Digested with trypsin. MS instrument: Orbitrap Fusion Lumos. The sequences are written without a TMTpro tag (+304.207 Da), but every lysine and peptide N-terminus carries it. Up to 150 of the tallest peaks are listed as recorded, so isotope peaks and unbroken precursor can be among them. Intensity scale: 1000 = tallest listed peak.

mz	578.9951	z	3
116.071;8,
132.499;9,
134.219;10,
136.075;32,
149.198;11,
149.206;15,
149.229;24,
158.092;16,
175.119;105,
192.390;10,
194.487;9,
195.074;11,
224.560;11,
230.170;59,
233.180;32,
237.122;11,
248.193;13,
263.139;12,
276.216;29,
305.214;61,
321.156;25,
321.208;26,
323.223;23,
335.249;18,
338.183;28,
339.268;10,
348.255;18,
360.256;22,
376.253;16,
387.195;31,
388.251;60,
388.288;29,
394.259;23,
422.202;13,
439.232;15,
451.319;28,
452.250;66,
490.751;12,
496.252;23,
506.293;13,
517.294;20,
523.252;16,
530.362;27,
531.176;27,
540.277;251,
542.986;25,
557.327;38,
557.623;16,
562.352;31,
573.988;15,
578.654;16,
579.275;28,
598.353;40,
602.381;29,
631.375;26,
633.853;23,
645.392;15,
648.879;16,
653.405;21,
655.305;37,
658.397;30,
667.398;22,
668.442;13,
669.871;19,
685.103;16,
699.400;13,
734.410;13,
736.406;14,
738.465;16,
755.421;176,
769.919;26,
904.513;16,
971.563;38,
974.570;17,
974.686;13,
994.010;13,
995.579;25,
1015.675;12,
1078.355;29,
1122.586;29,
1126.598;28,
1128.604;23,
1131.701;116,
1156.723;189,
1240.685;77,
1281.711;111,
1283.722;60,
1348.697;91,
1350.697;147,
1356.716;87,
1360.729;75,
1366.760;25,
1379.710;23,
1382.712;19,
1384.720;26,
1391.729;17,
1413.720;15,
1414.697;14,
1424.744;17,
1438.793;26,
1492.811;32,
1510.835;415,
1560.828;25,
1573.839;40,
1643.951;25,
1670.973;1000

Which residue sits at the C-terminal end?
That is arginine (R).

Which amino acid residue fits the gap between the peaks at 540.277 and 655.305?
Gap of 115.028 observed, consistent with residue mass 115.027 for aspartate (D).

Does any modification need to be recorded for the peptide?
Yes. What should be reported: oxidation on M1.

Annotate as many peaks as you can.
175.119: y1
338.183: y2
439.232: y3
540.277: y4
655.305: y5
1283.722: y8
452.250: b1
598.353: b5++
648.879: b6++
699.400: b7++
158.092: y1-NH3
321.156: y2-NH3
422.202: y3-NH3
523.252: y4-NH3
633.853: y8-NH3++
1131.701: b5-CH4SO
136.075: imm Y
305.214: cleaved tag

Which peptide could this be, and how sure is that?
M[Oxidation]PVKDTTYR (99%)

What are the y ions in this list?
y1, y2, y3, y4, y5 and y8.

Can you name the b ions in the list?
b1, b5, b6 and b7.